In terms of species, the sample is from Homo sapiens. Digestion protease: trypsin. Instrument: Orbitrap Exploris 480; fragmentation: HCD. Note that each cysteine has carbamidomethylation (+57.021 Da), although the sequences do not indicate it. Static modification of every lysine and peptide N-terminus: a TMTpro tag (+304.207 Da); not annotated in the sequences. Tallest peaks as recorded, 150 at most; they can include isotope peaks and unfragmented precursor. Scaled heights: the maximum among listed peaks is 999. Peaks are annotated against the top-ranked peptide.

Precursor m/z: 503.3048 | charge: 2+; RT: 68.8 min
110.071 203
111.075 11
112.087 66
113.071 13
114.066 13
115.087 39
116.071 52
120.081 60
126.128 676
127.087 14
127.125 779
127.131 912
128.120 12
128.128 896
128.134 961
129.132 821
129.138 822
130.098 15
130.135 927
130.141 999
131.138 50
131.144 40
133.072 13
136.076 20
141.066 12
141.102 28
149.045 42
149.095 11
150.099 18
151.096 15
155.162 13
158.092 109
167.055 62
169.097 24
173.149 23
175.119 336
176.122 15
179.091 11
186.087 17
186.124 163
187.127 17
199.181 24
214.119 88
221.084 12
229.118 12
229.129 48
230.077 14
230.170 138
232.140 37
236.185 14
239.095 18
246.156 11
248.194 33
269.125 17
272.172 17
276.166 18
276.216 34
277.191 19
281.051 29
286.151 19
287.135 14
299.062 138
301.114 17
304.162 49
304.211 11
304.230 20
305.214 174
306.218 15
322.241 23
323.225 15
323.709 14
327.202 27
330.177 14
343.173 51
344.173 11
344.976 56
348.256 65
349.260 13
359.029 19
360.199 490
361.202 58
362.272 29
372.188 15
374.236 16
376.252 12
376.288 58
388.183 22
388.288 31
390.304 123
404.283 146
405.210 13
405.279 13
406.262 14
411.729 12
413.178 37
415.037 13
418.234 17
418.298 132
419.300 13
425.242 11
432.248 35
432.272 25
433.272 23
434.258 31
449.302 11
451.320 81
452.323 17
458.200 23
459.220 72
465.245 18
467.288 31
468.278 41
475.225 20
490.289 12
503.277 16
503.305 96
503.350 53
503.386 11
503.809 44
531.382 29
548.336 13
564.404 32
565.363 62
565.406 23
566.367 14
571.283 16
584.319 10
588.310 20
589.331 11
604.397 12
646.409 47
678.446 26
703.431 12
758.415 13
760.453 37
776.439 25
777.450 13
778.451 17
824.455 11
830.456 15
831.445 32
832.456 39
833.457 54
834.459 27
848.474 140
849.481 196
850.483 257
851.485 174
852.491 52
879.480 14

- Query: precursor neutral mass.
  1004.595 Da, where the mass equals 2 times (m/z − 1.00728).

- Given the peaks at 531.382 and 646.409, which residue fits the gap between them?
  The two peaks differ by 115.027; this matches aspartate (D), residue mass 115.027.

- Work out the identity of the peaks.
    175.119 y(1)
  246.156 y(2)
  360.199 y(4)
  475.225 y(5)
  588.310 y(6)
  418.298 b(1)
  531.382 b(2)
  646.409 b(3)
  703.431 b(4)
  760.453 b(5)
  158.092 y(1)-NH3
  229.129 y(2)-NH3
  286.151 y(3)-NH3
  343.173 y(4)-NH3
  458.200 y(5)-NH3
  571.283 y(6)-NH3
  390.304 a(1)
  503.305 precursor^2
  186.087 int GGA
  230.077 int DGG
  301.114 int DGGA
  112.087 imm R-NH3
  305.214 cleaved tag
  126.128 tag reporter
  127.125 tag reporter
  127.131 tag reporter
  128.128 tag reporter
  128.134 tag reporter
  129.132 tag reporter
  129.138 tag reporter
  130.135 tag reporter
  130.141 tag reporter
  131.138 tag reporter
  131.144 tag reporter
  176.122 y(1) 13C
  306.218 cleaved tag 13C
  344.173 y(4)-NH3 13C
  361.202 y(4) 13C
  419.300 b(1) 13C
  503.809 precursor^2 13C

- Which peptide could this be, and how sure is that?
  LLDGGAR (very strong)

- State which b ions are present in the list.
  b1, b2, b3, b4 and b5.

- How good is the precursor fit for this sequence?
  From the calculated m/z, 503.3042, an error of +1.1 ppm follows.

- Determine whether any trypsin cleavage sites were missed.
  Zero missed sites.